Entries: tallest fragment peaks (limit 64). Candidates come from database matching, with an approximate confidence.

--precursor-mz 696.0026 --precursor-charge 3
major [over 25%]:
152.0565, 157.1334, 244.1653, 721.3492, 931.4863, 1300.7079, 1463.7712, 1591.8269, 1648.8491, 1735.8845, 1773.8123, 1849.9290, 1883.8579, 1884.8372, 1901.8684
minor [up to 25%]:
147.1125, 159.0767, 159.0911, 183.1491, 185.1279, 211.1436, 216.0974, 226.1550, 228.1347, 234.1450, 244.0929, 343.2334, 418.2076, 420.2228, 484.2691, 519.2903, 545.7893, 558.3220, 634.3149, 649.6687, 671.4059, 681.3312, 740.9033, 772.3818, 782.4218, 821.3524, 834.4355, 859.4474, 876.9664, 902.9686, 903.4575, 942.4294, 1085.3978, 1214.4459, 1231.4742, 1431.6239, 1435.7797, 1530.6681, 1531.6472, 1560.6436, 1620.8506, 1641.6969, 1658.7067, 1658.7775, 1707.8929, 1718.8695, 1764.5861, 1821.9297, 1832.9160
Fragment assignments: [(147.1125, "y1 +K"), (244.1653, "y2 +P"), (343.2334, "y3 +V"), (558.3220, "y5 +SQ"), (671.4059, "y6 +L"), (772.3818, "y13(2+)"), (1658.7775, "y14 +D"), (1773.8123, "y15 +D"), (1901.8684, "y16 +Q"), (185.1279, "b2 +AI"), (226.1550, "y2-H2O"), (1883.8579, "y16-H2O"), (1884.8372, "y16-NH3"), (942.4294, "y16-H2O(2+)"), (157.1334, "a2")]
Best candidate: AIQDDEDRIDDELSQVPK
Certainty: near certain
Alternatives: n/a
Elemental formula: C86H140N24O36 | Theoretical neutral mass: 2084.9862 Da | Mass error: -0.1 ppm | Intensity explained: 38% | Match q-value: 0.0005 | Protein: Breast cancer type 1 susceptibility protein homolog (brc-1, B6VQ60) | Residues: 365-382

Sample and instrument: The sample was taken from Caenorhabditis elegans. Experimental condition: material: whole worm lysate, RNA bait pulldown; time: gravid adult; medium: NGM plates with E. coli HB101. Proteins were cut into peptides with trypsin. Instrument = Q Exactive. Processing: isotope clusters collapsed and converted to charge 1; other peaks left as measured.